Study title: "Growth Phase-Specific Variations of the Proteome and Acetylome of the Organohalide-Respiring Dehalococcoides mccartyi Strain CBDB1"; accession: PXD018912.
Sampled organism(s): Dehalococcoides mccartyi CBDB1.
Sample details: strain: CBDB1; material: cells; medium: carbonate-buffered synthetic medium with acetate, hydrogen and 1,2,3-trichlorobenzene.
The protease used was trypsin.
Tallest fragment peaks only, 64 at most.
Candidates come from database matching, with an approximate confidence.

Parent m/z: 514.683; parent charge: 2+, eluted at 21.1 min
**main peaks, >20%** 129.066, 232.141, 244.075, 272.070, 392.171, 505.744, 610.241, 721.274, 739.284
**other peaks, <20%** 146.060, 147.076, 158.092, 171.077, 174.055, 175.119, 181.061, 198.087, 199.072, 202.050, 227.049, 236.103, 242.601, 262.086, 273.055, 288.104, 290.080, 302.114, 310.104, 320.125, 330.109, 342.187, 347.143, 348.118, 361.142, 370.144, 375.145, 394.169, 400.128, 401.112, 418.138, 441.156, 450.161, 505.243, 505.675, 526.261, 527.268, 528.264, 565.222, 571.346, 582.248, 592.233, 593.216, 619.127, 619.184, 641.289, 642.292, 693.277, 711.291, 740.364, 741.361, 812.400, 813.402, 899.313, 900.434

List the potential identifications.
{"EC(cam)EW(diox)C(cam)GR": "highly likely"}

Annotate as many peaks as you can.
158.092 y1-NH3 | 175.119 y1 | 232.141 y2 | 262.086 a2 | 272.070 b2-H2O | 290.080 b2 | 320.125 internal EW(diox)-CO | 330.109 internal EW(diox)-H2O | 348.118 internal EW(diox) | 361.142 y5-H2O 2+ | 370.144 y5 2+ | 375.145 y3-NH3 | 392.171 y3 | 401.112 b3-H2O | 441.156 y6-H2O 2+ | 450.161 y6 2+ | 505.675 parent-H2O 2+ | 592.233 y4-H2O | 593.216 y4-NH3 | 610.241 y4 | 619.184 b4-H2O | 721.274 y5-H2O | 739.284 y5 | 899.313 y6